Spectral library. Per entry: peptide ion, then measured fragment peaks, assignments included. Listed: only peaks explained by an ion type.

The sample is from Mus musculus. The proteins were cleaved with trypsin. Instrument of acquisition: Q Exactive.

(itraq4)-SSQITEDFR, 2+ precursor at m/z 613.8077
picco 102.0550 int. 58 "immonium E"
picco 120.0810 int. 132 "immonium F"
picco 145.1080 int. 238 "intact tag"
picco 158.0920 int. 86 "y1-NH3"
picco 175.1190 int. 311 "y1"
picco 204.1450 int. 60 "a1"
picco 232.1410 int. 92 "b1"
picco 305.1610 int. 113 "y2-NH3"
picco 322.1870 int. 999 "y2"
picco 419.2370 int. 74 "a3"
picco 429.2220 int. 52 "b3-H2O"
picco 437.2140 int. 47 "y3"
picco 447.2320 int. 281 "b3"
picco 532.3220 int. 57 "a4"
picco 560.3180 int. 77 "b4"
picco 643.3540 int. 48 "b5-H2O"
picco 667.3040 int. 70 "y5"
picco 780.3900 int. 66 "y6"
picco 905.4360 int. 69 "b7"
picco 995.4790 int. 119 "y8"
Estimated probability: 99%